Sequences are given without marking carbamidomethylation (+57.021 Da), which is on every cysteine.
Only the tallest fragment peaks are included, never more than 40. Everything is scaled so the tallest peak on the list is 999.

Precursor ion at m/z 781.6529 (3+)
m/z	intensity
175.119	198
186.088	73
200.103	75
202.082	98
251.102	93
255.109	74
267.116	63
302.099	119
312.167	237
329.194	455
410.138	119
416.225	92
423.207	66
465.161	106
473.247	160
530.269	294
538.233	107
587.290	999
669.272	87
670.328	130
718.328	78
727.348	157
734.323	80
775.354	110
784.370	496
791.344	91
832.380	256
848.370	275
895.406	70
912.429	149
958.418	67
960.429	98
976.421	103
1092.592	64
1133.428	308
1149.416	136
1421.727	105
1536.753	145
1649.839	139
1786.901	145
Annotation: 175.12 is y(1) +R; 329.19 is y(3) +PG; 416.23 is y(4) +S; 473.25 is y(5) +G; 530.27 is y(6) +G; 587.29 is y(7) +G; 734.32 is y(8) +M(ox); 791.34 is y(9) +G; 848.37 is y(10) +G; 976.42 is y(11) +Q; 423.21 is b(3) +KMY; 538.23 is b(4) +D; 669.27 is b(5) +M; 1133.43 is b(9); 312.17 is y(3)-NH3; 200.10 is y(4)-NH3 2+; 670.33 is y(8)-CH4SO; 727.35 is y(9)-CH4SO; 784.37 is y(10)-CH4SO; 912.43 is y(11)-CH4SO; 958.42 is y(11)-H2O; 186.09 is internal QG; 202.08 is internal GGS; 302.10 is internal GED; 410.14 is internal MYD; 465.16 is internal YGED
Candidate: KMYDMYGEDYAQGGM(ox)GGGSPGR
How sure: high
Calculated monoisotopic mass: 2341.9402 Da | Error: -1.4 ppm | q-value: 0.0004 | Order not fixed by the main ion series: K1-Y3, Y6-D9, Y10-A11, P20-G21
Likely co-fragmented peptide: VDSEKHIDFATTSPFGGARPGR (3+), giving 1421.73 is y(14); 1536.75 is y(15); 1649.84 is y(16); 1786.90 is y(17)

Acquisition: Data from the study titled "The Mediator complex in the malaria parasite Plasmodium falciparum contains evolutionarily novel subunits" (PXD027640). The sample was taken from Plasmodium falciparum 3D7. The study asks whether Plasmodium falciparum has a Mediator complex. It identifies interaction partners of the conserved Mediator subunit PfMed31 by co-immunoprecipitation of HA-tagged PfMed31 from parasites, followed by mass spectrometry. Only one pull-down run is deposited. Sample details: strain: 3D7; genotype: PfMed31 HA-tagged; treatment: bait: PfMed31-HA. Protein cleavage by trypsin. For these measurements the instrument was Q Exactive.